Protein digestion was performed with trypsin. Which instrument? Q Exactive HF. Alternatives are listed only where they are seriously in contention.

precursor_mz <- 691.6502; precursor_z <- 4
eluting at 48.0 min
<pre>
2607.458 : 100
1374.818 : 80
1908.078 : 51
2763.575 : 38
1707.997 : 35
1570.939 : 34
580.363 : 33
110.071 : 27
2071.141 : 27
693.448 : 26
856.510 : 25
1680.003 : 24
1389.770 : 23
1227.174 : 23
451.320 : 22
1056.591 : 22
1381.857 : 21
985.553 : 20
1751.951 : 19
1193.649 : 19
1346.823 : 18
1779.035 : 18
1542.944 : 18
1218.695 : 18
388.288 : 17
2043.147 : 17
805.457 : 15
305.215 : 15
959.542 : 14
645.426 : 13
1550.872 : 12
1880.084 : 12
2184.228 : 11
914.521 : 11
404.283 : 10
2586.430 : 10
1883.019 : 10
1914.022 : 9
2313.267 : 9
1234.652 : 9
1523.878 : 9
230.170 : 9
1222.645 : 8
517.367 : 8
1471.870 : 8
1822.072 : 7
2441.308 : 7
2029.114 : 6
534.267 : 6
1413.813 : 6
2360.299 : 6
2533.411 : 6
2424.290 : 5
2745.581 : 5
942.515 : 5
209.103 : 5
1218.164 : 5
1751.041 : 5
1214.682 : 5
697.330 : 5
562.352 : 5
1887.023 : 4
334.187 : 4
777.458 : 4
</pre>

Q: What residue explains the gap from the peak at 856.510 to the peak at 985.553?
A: The gap amounts to 129.043; the matching residue is glutamate (E) at residue mass 129.043.

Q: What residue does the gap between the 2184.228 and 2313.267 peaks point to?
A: Gap of 129.039 observed, consistent with residue mass 129.043 for glutamate (E).

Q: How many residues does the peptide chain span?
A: 15 amino acid residues.

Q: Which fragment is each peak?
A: 451.320 is y1, 580.363 is y2, 693.448 is y3, 856.510 is y4, 985.553 is y5, 1056.591 is y6, 1193.649 is y7, 1389.770 is y9, 1822.072 is y10, 2360.299 is y14, 404.283 is b1, 517.367 is b2, 645.426 is b3, 805.457 is b4, 942.515 is b5, 1374.818 is b6, 1471.870 is b7, 1570.939 is b8, 1707.997 is b9, 1779.035 is b10, 1908.078 is b11, 2071.141 is b12, 2184.228 is b13, 2313.267 is b14, 562.352 is y2-H2O, 777.458 is b8-NH3++, 914.521 is a5, 1346.823 is a6, 1542.944 is a8, 1680.003 is a9, 1751.041 is a10, 1880.084 is a11, 2043.147 is a12, 2763.575 is prec, 209.103 is internal HA, 334.187 is internal PVH, 534.267 is internal PVHAE, 697.330 is internal PVHAEY, 110.071 is imm H, 305.215 is cleaved tag

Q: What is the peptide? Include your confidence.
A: [+304.2071]-VLQC[+57.0215]HK[+304.2071]PVHAEYLEK[+304.2071] (0.99)

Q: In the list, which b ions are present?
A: b1, b2, b3, b4, b5, b6, b7, b8, b9, b10, b11, b12, b13 and b14.